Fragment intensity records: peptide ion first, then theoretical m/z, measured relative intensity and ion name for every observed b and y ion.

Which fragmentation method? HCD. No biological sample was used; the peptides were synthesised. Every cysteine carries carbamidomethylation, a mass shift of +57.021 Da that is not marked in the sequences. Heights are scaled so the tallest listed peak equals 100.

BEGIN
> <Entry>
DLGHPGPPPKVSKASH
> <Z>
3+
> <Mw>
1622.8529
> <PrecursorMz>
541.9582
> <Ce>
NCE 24
# Ion m/z,I (%),Ion
601.338,100,y12++
423.199,33,b4
698.378,21,y14++
156.077,15,y1
628.341,10,y6
386.193,8,b8++
529.273,7,y5
734.899,7,b15++
524.301,7,y10++
498.767,6,b10++
548.301,5,b11++
552.812,5,y11++
853.489,4,y8
229.118,4,b2
337.666,4,b7++
314.674,3,y6++
577.273,3,b6
691.383,3,b14++
669.867,3,y13++
427.248,3,y8++
475.775,2,y9++
674.326,2,b7
771.378,2,b8
520.251,2,b5
243.109,2,y2
756.436,2,y7
434.719,1,b9++
314.146,1,y3
442.241,1,y4
655.864,1,b13++
996.526,1,b10
950.542,1,y9
286.140,1,b3
END

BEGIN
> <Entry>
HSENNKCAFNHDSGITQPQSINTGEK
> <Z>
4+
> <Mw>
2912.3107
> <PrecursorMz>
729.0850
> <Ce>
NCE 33
# Ion m/z,I (%),Ion
973.495,100,y9
748.384,65,y7
487.251,41,y9++
799.824,37,b14++
548.267,34,y5
856.366,26,b15++
225.098,24,b2
876.442,19,y8
434.225,17,y4
533.552,14,b14+++
970.919,14,b17++
661.352,13,y6
333.177,11,y3
727.797,11,b12++
147.113,9,y1
582.227,8,b5
710.322,8,b6
906.890,7,b16++
485.534,7,b12+++
771.313,5,b13++
468.184,5,b4
670.283,5,b11++
514.544,4,b13+++
471.198,4,b8++
354.141,4,b3
941.389,4,b8
604.929,4,b16+++
913.437,4,y17++
END

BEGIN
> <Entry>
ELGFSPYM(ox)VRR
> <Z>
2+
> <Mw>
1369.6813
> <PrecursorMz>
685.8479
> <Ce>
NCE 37
# Ion m/z,I (%),Ion
175.119,100,y1
300.155,26,b3
243.134,19,b2
419.224,17,y6++
837.440,11,y6
924.472,10,y7
534.256,7,b5
447.224,7,b4
430.288,7,y3
1128.562,7,y9
331.220,7,y2
462.740,5,y7++
564.785,5,y9++
1196.577,4,b10
794.372,4,b7
END

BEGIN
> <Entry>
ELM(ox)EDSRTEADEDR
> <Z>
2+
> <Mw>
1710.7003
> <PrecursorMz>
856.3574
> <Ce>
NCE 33
# Ion m/z,I (%),Ion
539.742,100,y9++
175.119,56,y1
419.188,51,y3
290.146,39,y2
835.343,16,y7
605.253,14,y5
597.255,13,y10++
1293.526,12,b11
1537.596,11,b13
791.836,10,y13++
1422.569,6,b12
534.215,5,y4
1107.462,5,b9
734.295,5,y6
496.226,4,y8++
243.134,4,b2
735.294,4,y12++
661.776,2,y11++
1078.476,2,y9
390.169,2,b3
END

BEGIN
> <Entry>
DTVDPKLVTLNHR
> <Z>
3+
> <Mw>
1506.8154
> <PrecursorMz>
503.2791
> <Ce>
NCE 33
# Ion m/z,I (%),Ion
539.330,100,y9++
640.353,48,y5
739.421,34,y6
852.505,33,y7
426.221,25,y3
217.082,24,b2
646.378,13,y11++
490.804,12,y8++
596.844,12,y10++
175.119,10,y1
769.409,10,b7
312.178,7,y2
320.680,6,y5++
980.600,4,y8
431.177,3,b4
868.477,3,b8
426.756,3,y7++
656.325,3,b6
316.150,2,b3
370.214,2,y6++
696.902,2,y12++
213.614,2,y3++
1077.653,2,y9
969.525,2,b9
156.593,1,y2++
528.230,1,b5
END

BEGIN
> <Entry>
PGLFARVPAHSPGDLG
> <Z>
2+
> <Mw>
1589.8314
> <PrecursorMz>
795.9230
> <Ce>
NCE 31
# Ion m/z,I (%),Ion
458.225,100,y5
701.865,68,b14++
1133.621,65,b11
1046.589,45,b10
545.257,29,y6
758.407,28,b15++
567.314,25,b11++
741.441,20,b7
642.372,12,b6
850.405,12,y9
155.081,11,b2
523.798,10,b10++
682.315,10,y7
268.166,9,b3
1176.612,4,y12
615.841,3,b12++
662.344,3,y13++
END

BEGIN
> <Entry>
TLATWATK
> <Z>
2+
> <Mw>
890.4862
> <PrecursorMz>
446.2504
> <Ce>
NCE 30
# Ion m/z,I (%),Ion
677.362,100,y6
215.139,31,b2
606.325,17,y5
319.198,12,y3
248.160,12,y2
505.277,11,y4
790.446,6,y7
147.113,3,y1
286.176,3,b3
387.224,1,b4
395.727,1,y7++
303.666,1,y5++
644.340,1,b6
339.184,1,y6++
253.142,1,y4++
END